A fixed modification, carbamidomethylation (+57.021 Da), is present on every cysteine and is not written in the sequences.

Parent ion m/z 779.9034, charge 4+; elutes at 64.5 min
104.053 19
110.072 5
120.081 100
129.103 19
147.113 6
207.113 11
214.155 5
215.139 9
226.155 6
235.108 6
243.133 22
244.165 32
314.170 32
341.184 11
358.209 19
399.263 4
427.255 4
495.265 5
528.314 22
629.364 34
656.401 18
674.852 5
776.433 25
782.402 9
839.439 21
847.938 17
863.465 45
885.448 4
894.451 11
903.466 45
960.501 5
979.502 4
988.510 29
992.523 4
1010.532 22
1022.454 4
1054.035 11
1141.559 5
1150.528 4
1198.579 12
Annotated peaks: 120.081 imm F, 863.465 y8, 903.466 b16++, 629.364 y6, 244.165 y2, 314.170 b3, 988.510 b18++, 776.433 y7, 243.133 b2, 1010.532 y9, 528.314 y5, 839.439 b15++, 358.209 y3, 129.103 y1-H2O, 104.053 imm M, 656.401 b6, 1198.579 y11, 341.184 y3-NH3, 894.451 b16-H2O++, 207.113 int. FS-CO, 1054.035 b19++, 215.139 a2, 235.108 int. FS, 147.113 y1, 226.155 y2-H2O, 110.072 imm H, 1141.559 y10, 674.852 b12++, 979.502 b18-H2O++, 399.263 a4, 992.523 y9-H2O, 427.255 b4
Interpretation: LEALKTPGTWNHITDQIGMFSFTGLNPK (99%)
PTMs: none
Elemental formula: C142H218N36O41S
Theoretical neutral mass: 3115.5801 Da
Precursor mass error: +1.4 ppm
Bond coverage: 17 of 27
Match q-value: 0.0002
Protein match: Aspartate aminotransferase, cytoplasmic (GOT1, P17174)
Position in protein: 342-369
Organism: Homo sapiens
Measured neutral mass: 3115.584 Da
Order taken from the database: L1-E2, K5-T6, P7-H12, I13-D15, G24-L25

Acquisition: Sample species: Homo sapiens. Sample details: run type: fraction series; material: kidney cortex biopsy, pooled; fraction: gel slice 15. The peptides result from digestion with trypsin. MS instrument: Q Exactive HF.